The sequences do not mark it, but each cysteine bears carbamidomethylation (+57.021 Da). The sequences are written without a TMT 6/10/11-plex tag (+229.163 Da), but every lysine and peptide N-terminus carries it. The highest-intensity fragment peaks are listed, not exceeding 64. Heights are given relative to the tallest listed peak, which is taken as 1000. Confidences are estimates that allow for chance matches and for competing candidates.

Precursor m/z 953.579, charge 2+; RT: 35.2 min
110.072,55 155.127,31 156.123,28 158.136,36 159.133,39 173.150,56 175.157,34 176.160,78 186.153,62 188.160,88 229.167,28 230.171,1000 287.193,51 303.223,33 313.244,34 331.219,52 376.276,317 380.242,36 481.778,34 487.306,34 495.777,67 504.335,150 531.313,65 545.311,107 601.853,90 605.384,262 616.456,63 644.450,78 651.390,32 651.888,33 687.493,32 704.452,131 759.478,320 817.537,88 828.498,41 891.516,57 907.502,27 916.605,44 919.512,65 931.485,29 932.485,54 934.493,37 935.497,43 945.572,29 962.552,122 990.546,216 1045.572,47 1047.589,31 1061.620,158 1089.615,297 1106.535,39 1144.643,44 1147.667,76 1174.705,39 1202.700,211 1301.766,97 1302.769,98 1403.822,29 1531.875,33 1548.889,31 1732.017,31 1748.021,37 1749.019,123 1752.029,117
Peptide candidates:
* GKDCAVIVTQK, very strong
Mods: only the fixed ones
Elemental formula: C75[13C]12H151N18[15N]3O23S
Calculated mass: 1905.1326 Da
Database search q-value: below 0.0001
Protein: Proteasome subunit alpha type-6 (Psma6, Q9QUM9)
Taxon: Mus musculus
Observed mass: 1905.143 Da
Fragment matches: 230.17 whole tag; 287.19 b1; 376.28 y1; 487.31 y2-17; 495.78 b5^2; 504.34 y2; 545.31 b6^2; 601.85 b7^2; 605.38 y3; 616.46 a2; 644.45 b2; 651.39 b8^2; 651.89 b8^2 13C; 704.45 y4; 759.48 b3; 817.54 y5; 891.52 a4; 916.61 y6; 919.51 b4; 962.55 a5; 990.55 b5; 1061.62 a6; 1089.62 b6; 1147.67 y8; 1174.71 a7; 1202.70 b7; 1301.77 b8; 1302.77 b8 13C

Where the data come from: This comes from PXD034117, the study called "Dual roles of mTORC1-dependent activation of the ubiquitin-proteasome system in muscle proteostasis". The sample was obtained from Mus musculus. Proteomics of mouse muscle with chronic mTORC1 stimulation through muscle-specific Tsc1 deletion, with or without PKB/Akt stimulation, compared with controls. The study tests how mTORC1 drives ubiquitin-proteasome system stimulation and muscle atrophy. Conditions of this sample: material: skeletal muscle. Protein cleavage by trypsin. Note that the instrument was Q Exactive HF.